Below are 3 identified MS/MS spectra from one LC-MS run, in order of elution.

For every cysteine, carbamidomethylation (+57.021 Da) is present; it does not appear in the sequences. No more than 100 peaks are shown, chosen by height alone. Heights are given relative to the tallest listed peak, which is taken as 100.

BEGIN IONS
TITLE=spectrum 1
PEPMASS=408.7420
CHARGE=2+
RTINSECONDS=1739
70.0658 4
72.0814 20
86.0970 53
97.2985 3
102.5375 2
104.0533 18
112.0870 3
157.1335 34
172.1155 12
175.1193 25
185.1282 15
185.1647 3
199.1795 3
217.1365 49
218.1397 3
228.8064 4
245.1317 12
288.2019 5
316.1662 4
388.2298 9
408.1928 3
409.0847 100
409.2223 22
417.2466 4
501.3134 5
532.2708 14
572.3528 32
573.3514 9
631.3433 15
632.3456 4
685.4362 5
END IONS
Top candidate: MLALAAAR
Match confidence: 99%
Calculated mass: 815.4687 Da
Mass error: +0.9 ppm
Observed mass: 815.469 Da
Order not fixed by the main ion series: none
Identified fragments:
86.0970: imm(L/I)
217.1365: a2
157.1335: int(LA-CO)
572.3528: y6
175.1193: y1
104.0533: imm(M)
185.1282: int(LA)
245.1317: b2
388.2298: y4
573.3514: y6 isotope
685.4362: y7
501.3134: y5
316.1662: b3
218.1397: a2 isotope
112.0870: imm(R-NH3)

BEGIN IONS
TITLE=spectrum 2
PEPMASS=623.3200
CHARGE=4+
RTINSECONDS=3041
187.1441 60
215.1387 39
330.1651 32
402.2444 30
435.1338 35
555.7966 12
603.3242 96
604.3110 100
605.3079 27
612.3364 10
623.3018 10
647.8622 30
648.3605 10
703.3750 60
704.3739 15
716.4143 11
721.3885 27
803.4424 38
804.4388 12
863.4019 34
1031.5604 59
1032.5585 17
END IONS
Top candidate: IRKDPTVENGLAFWCVSDNLR
Match confidence: 90%
Calculated mass: 2489.2485 Da
Mass error: +0.9 ppm
Observed mass: 2489.251 Da
Order not fixed by the main ion series: I1-G10, S17-D18, N19-R21
Identified fragments:
604.3110: y5
603.3242: b11-H2O++
703.3750: y6
863.4019: y7
330.1651: int(TVE)
402.2444: y3
647.8622: b12++
721.3885: b13++
704.3739: y6 isotope
555.7966: b10++
612.3364: b11++
648.3605: b12++ isotope

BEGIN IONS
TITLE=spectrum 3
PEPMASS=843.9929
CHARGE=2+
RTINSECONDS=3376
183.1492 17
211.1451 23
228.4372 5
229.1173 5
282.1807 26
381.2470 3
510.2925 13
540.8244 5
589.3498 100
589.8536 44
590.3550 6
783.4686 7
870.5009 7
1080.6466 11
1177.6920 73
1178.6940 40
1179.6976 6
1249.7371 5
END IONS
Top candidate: VEPLAPPISPLPVTTR
Match confidence: 90%
Calculated mass: 1685.9716 Da
Mass error: -0.2 ppm
Observed mass: 1685.971 Da
Order not fixed by the main ion series: V1-E2, P3-A5, P7-I8, P10-R16
Identified fragments:
589.3498: y11++
1177.6920: y11
589.8536: y11++ isotope
1178.6940: y11 isotope
282.1807: int(PLA)
211.1451: int(PL)
183.1492: int(PL-CO)
510.2925: b5
1080.6466: y10
870.5009: y8
783.4686: y7
590.3550: y11++ 2nd isotope
1179.6976: y11 2nd isotope
540.8244: y10++
229.1173: b2

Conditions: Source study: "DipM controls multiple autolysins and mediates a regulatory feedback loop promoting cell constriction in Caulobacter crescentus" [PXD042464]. The sample derives from Caulobacter vibrioides. Sample conditions: strain: NA1000 derivative; material: cells; extract: anti-FLAG co-immunoprecipitation after formaldehyde crosslinking. Proteins were digested with trypsin. Fragmentation: HCD; instrument: Q Exactive Plus.